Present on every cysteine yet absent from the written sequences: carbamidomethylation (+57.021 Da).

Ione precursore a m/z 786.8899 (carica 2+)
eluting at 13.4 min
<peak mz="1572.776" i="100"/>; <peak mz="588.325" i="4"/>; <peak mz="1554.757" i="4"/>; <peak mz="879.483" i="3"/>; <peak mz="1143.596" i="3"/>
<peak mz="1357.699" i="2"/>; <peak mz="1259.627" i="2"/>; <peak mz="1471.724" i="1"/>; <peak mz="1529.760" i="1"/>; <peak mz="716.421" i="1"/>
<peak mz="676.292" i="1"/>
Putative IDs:
  TNVDTYYKPGSTVK, 90%
Theoretical neutral mass: 1571.7831 Da
Share of listed intensity explained: 94%
Cleavages seen: 6 of 13
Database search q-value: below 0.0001
Precursor neutral mass: 1571.765 Da
Stretches of unproven order: V3-D4, T5-Y6, P9-K14
Matched peaks:
<peak mz="1572.776" i="100"/> parent; <peak mz="588.325" i="4"/> y6; <peak mz="1554.757" i="4"/> n/a; <peak mz="879.483" i="3"/> y8; <peak mz="1143.596" i="3"/> y10
<peak mz="1357.699" i="2"/> y12; <peak mz="1259.627" i="2"/> n/a; <peak mz="1471.724" i="1"/> y13; <peak mz="1529.760" i="1"/> n/a; <peak mz="716.421" i="1"/> y7
<peak mz="676.292" i="1"/> b6-H2O

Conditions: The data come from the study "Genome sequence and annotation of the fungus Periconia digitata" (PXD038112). The sample material stems from Periconia digitata. For digestion, trypsin was used. The data come from timsTOF Pro.